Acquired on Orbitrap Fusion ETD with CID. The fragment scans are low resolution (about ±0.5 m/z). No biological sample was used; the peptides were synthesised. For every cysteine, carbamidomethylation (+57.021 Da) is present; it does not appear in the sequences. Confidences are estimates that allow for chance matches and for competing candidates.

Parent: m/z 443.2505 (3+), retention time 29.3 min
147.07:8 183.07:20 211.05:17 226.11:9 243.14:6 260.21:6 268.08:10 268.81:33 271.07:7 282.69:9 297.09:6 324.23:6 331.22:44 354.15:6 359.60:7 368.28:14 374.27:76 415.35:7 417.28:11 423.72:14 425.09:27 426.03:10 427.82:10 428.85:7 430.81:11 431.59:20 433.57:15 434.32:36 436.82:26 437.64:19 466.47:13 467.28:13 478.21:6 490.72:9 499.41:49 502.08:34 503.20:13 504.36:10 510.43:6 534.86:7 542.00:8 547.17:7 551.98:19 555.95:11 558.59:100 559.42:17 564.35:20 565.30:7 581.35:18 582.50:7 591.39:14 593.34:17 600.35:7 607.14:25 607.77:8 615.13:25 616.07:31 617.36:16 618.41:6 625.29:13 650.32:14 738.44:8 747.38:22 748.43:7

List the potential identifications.
PQKLNPGFDLAK
Probability: 99%
Runners-up: n/a

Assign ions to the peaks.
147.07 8 y1
183.07 20 none
211.05 17 none
226.11 9 b2
243.14 6 none
260.21 6 none
268.08 10 none
268.81 33 none
271.07 7 none
282.69 9 none
297.09 6 none
324.23 6 none
331.22 44 y3
354.15 6 b3
359.60 7 none
368.28 14 b7++ or y10+++
374.27 76 y7++
415.35 7 none
417.28 11 none
423.72 14 none
425.09 27 none
426.03 10 none
427.82 10 none
428.85 7 none
430.81 11 none
431.59 20 y8++
433.57 15 none
434.32 36 none
436.82 26 none
437.64 19 none
466.47 13 none
467.28 13 none
478.21 6 none
490.72 9 none
499.41 49 b9++
502.08 34 none
503.20 13 none
504.36 10 none
510.43 6 none
534.86 7 none
542.00 8 none
547.17 7 none
551.98 19 y10++
555.95 11 b10++
558.59 100 none
559.42 17 none
564.35 20 b5-NH3
565.30 7 b5-NH3 isotope
581.35 18 b5
582.50 7 b5 isotope
591.39 14 b11++
593.34 17 y5
600.35 7 none
607.14 25 none
607.77 8 none
615.13 25 none
616.07 31 y11++
617.36 16 none
618.41 6 none
625.29 13 none
650.32 14 y6
738.44 8 none
747.38 22 y7
748.43 7 y7 isotope

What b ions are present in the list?
b2, b3, b5, b9, b10 and b11.

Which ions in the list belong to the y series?
y1, y3, y5, y6, y7, y8, y10 and y11.